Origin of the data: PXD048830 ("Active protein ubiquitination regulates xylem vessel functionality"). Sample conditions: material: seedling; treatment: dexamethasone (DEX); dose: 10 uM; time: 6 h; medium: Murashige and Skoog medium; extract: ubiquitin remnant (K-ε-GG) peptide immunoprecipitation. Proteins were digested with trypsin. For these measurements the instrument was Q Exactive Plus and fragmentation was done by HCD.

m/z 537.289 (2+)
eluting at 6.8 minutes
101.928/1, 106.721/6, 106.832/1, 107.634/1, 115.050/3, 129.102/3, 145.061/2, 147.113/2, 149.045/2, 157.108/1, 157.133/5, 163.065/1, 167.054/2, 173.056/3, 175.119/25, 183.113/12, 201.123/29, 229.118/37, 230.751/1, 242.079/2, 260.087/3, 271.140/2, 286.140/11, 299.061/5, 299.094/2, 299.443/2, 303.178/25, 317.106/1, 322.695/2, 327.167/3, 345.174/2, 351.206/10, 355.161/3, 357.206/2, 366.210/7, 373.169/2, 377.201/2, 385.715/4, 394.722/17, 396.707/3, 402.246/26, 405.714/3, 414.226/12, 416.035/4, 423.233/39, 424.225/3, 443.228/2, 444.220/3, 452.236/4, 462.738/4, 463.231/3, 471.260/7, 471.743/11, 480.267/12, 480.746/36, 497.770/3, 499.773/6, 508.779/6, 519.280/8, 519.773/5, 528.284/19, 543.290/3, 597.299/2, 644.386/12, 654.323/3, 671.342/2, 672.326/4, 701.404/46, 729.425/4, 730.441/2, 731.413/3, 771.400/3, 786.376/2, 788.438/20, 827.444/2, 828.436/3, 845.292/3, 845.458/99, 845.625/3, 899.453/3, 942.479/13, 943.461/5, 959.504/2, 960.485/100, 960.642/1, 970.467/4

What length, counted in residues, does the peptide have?
It contains 9 residues.

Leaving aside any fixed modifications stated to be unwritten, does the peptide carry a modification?
Yes (a diglycine remnant of ubiquitin on K6).

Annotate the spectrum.
  175.119 y1
  303.178 y2
  402.246 y3
  644.386 y4
  322.695 y4²⁺
  701.404 y5
  351.206 y5²⁺
  788.438 y6
  394.722 y6²⁺
  845.458 y7
  423.233 y7²⁺
  960.485 y8
  480.746 y8²⁺
  229.118 b2
  286.140 b3
  373.169 b4
  672.326 b6
  771.400 b7
  899.453 b8
  157.108 y1-H2O
  385.715 y6-H2O²⁺
  827.444 y7-H2O
  828.436 y7-NH3
  414.226 y7-H2O²⁺
  942.479 y8-H2O
  943.461 y8-NH3
  471.743 y8-H2O²⁺
  355.161 b4-H2O
  654.323 b6-H2O
  377.201 b7-H2O²⁺
  201.123 a2
  345.174 a4
  528.284 precursor-H2O²⁺
  145.061 internal GS
  173.056 internal DG
  242.079 internal DGS-H2O
  260.087 internal DGS
  317.106 internal DGSG
  444.220 internal GSGK(gg)

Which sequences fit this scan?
{"IDGSGK(gg)VQR": "99%"}

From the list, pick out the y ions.
y1, y2, y3, y4, y5, y6, y7 and y8.

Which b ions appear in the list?
b2, b3, b4, b6, b7 and b8.

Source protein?
Ubiquitin-ribosomal protein eS31x fusion protein (RPS27AC, P59233), residues 108 to 116.

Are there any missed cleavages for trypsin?
No, none.